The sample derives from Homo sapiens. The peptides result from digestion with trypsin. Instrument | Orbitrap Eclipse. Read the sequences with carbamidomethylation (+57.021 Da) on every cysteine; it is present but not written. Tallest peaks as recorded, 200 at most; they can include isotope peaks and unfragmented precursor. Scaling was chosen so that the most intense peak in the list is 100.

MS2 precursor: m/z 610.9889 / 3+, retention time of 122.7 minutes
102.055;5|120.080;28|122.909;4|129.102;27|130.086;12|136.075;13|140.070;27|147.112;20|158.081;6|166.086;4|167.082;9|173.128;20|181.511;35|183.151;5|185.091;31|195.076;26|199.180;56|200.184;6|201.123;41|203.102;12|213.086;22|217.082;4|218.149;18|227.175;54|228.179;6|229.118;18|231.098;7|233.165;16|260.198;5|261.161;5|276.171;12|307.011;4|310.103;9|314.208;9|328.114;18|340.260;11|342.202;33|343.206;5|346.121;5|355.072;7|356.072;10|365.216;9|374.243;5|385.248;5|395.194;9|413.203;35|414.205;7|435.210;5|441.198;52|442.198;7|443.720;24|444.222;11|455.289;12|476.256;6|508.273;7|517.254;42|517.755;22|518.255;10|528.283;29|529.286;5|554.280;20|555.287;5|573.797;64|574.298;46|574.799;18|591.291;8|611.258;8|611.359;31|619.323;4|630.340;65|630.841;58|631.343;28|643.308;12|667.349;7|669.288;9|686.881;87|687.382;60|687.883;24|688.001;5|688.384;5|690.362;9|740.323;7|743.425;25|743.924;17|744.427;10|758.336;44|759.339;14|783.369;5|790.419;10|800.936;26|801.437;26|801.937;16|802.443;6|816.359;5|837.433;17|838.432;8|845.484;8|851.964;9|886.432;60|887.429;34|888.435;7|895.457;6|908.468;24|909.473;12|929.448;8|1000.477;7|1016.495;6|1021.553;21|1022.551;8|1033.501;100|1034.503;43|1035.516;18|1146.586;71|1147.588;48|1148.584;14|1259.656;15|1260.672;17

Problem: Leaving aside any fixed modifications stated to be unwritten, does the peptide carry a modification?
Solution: No.

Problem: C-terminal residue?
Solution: K, that is, lysine.

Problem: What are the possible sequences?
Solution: {"ETDLLILFKDDYFAK": "99%"}

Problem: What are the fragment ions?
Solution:
  102.055 a1
  120.080 F immonium
  129.102 y1-18
  130.086 y1-17
  136.075 Y immonium
  147.112 y1
  199.180 internal-LL-28
  200.184 internal-LL-28 isotope
  201.123 y2-17
  203.102 a2
  213.086 b2-18
  217.082 internal-TD
  218.149 y2
  227.175 internal-LL
  228.179 internal-LL isotope
  229.118 internal-DL
  231.098 b2
  233.165 internal-LF-28
  261.161 internal-LF
  276.171 internal-FK
  328.114 b3-18
  340.260 internal-LLI
  342.202 internal-DLL
  343.206 internal-DLL isotope
  346.121 b3
  365.216 y3
  374.243 internal-ILF
  435.210 y7-17^2+
  441.198 b4-18
  442.198 b4-18 isotope
  443.720 y7^2+
  444.222 y7^2+ isotope
  455.289 internal-DLLI
  517.254 y8^2+
  517.755 y8^2+ isotope
  518.255 y8^2+ 2nd isotope
  528.283 y4
  529.286 y4 isotope
  554.280 b5-18
  555.287 b5-18 isotope
  573.797 y9^2+
  574.298 y9^2+ isotope
  574.799 y9^2+ 2nd isotope
  630.340 y10^2+
  630.841 y10^2+ isotope
  631.343 y10^2+ 2nd isotope
  643.308 y5
  686.881 y11^2+
  687.382 y11^2+ isotope
  687.883 y11^2+ 2nd isotope
  688.384 y11^2+ 3rd isotope
  740.323 y6-18
  743.425 y12^2+
  743.924 y12^2+ isotope
  744.427 y12^2+ 2nd isotope
  758.336 y6
  759.339 y6 isotope
  800.936 y13^2+
  801.437 y13^2+ isotope
  801.937 y13^2+ 2nd isotope
  802.443 y13^2+ 3rd isotope
  886.432 y7
  887.429 y7 isotope
  888.435 y7 2nd isotope
  1033.501 y8
  1034.503 y8 isotope
  1146.586 y9
  1147.588 y9 isotope
  1148.584 y9 2nd isotope

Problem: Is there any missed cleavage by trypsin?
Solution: Missed sites: 1, after K9.

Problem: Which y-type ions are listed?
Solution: y1, y2, y3, y4, y5, y6, y7, y8, y9, y10, y11, y12 and y13.